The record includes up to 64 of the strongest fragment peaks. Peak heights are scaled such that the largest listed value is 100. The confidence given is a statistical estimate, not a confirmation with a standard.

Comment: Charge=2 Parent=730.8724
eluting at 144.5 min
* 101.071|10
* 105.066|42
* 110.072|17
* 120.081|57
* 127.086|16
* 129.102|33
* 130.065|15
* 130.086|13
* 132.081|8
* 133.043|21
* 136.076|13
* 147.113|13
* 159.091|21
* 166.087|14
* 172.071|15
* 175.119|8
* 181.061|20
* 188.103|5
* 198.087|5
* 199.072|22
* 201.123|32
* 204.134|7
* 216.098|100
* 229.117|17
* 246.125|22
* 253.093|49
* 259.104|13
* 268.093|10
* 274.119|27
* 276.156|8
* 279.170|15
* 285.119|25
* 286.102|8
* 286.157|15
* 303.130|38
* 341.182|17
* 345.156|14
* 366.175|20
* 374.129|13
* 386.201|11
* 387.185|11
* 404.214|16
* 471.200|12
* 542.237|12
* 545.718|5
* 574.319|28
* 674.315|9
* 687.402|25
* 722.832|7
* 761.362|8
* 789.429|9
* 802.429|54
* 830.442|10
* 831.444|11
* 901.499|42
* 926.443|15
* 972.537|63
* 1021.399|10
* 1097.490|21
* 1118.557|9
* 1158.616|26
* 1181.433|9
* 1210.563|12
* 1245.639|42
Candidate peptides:
1. SQSWAVDLGLQEK (almost certain)
Modified residues: none; Elemental formula: C64H101N17O22; Precursor mass error: -0.3 ppm; Protein's organism: Homo sapiens
What each peak is:
* 101.071|10 imm(Q)
* 105.066|42 ?
* 110.072|17 ?
* 120.081|57 ?
* 127.086|16 ?
* 129.102|33 y1-H2O
* 130.065|15 ?
* 130.086|13 y1-NH3
* 132.081|8 ?
* 133.043|21 ?
* 136.076|13 ?
* 147.113|13 y1
* 159.091|21 imm(W)
* 166.087|14 ?
* 172.071|15 ?
* 175.119|8 ?
* 181.061|20 ?
* 188.103|5 a2
* 198.087|5 b2-H2O
* 199.072|22 b2-NH3
* 201.123|32 internal DL-CO
* 204.134|7 ?
* 216.098|100 b2
* 229.117|17 internal DL
* 246.125|22 internal SW-CO
* 253.093|49 ?
* 259.104|13 ?
* 268.093|10 ?
* 274.119|27 internal SW
* 276.156|8 y2
* 279.170|15 ?
* 285.119|25 b3-H2O
* 286.102|8 b3-NH3
* 286.157|15 ?
* 303.130|38 b3
* 341.182|17 ?
* 345.156|14 internal SWA
* 366.175|20 ?
* 374.129|13 ?
* 386.201|11 y3-H2O
* 387.185|11 y3-NH3
* 404.214|16 y3
* 471.200|12 b4-H2O
* 542.237|12 b5-H2O
* 545.718|5 ?
* 574.319|28 y5
* 674.315|9 ?
* 687.402|25 y6
* 722.832|7 ?
* 761.362|8 ?
* 789.429|9 ?
* 802.429|54 y7
* 830.442|10 ?
* 831.444|11 ?
* 901.499|42 y8
* 926.443|15 b9-H2O
* 972.537|63 y9
* 1021.399|10 ?
* 1097.490|21 ?
* 1118.557|9 ?
* 1158.616|26 y10
* 1181.433|9 ?
* 1210.563|12 ?
* 1245.639|42 y11

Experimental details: The sample analysed here came from Homo sapiens. Sample conditions: material: peripheral blood mononuclear cell nuclear extract; treatment: none (nuclear proteome); extract: nuclear extract, FASP digest; method: label-free, SAX fractionation; fraction: SAX pH 5. Fragmentation mode: HCD.